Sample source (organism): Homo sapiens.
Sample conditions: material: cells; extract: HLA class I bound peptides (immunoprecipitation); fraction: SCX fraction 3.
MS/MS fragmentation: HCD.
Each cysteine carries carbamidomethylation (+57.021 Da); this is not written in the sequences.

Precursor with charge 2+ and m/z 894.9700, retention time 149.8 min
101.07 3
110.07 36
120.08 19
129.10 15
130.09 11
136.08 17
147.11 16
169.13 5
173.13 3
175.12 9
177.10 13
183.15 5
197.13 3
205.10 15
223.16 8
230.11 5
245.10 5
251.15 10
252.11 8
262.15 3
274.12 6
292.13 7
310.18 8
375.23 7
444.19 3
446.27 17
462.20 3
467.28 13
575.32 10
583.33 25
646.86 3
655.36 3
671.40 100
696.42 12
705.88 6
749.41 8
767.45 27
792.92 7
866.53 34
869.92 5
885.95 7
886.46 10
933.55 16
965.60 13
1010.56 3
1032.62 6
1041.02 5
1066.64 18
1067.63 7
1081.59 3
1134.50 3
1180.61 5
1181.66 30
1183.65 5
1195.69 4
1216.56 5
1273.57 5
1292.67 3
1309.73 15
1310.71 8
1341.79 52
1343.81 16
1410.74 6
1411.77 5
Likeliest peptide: GFSSTQDTVVALHALSR (0.99)
Modifications: none; Chemical formula: C77H125N23O26; Error: +4.9 ppm; Share of listed intensity explained: 51%; Cleavages seen: 15 of 16; Protein: Pregnancy zone protein (PZP, P20742); Organism: Homo sapiens; Order not shown by the fragments: G1-F2
Fragment ions: 110.07 is Imm-H | 866.53 is y8 | 1181.66 is y11 | 767.45 is y7 | 583.33 is y5 | 120.08 is Imm-F | 1066.64 is y10 | 446.27 is y4 | 1309.73 is y12 | 205.10 is b2 | 965.60 is y9 | 177.10 is a2 | 696.42 is y6 | 251.15 is internal LH | 886.46 is precursor-NH3^2 | 175.12 is y1 | 749.41 is y14^2 | 223.16 is internal LH-CO | 885.95 is precursor-H2O^2 | 375.23 is y3 | 792.92 is y15^2 | 292.13 is b3 | 705.88 is y13^2 | 274.12 is b3-H2O | 1410.74 is y13 | 230.11 is internal TQ | 262.15 is y2 | 101.07 is Imm-Q | 1292.67 is y12-NH3 | 462.20 is b5-H2O | 646.86 is y12-NH3^2 | 655.36 is y12^2